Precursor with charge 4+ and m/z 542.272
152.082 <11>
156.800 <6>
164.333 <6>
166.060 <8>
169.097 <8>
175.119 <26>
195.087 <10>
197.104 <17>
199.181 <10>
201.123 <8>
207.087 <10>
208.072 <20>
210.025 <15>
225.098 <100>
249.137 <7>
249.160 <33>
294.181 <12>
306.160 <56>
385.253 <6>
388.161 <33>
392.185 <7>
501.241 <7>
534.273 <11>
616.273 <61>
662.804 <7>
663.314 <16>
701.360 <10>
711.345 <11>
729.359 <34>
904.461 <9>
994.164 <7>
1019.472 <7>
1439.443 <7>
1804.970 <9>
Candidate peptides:
- SHYLDLIDKFRDEVEMR, confident, 99%
Modifications: none | Elemental formula: C95H148N26O30S | Cleavages seen: 9 of 16 | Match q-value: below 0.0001 | Protein's organism: Leishmania tarentolae | Order taken from the database: S1-H2, I7-D12, V14-E15
Marked peaks:
  175.119 y1+
  197.104 a2+
  207.087 b2-H2O+
  225.098 b2+
  306.160 y2+
  388.161 b3+
  392.185 internal YLD
  501.241 b4+
  534.273 y4+
  616.273 b5+
  663.314 y5+
  701.360 a6+
  711.345 b6-H2O+
  729.359 b6+

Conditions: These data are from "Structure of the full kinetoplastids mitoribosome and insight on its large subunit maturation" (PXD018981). Species listed for the study: Leishmania tarentolae and Trypanosoma cruzi cruzi. For digestion, trypsin was used. Acquisition: HCD on Q Exactive.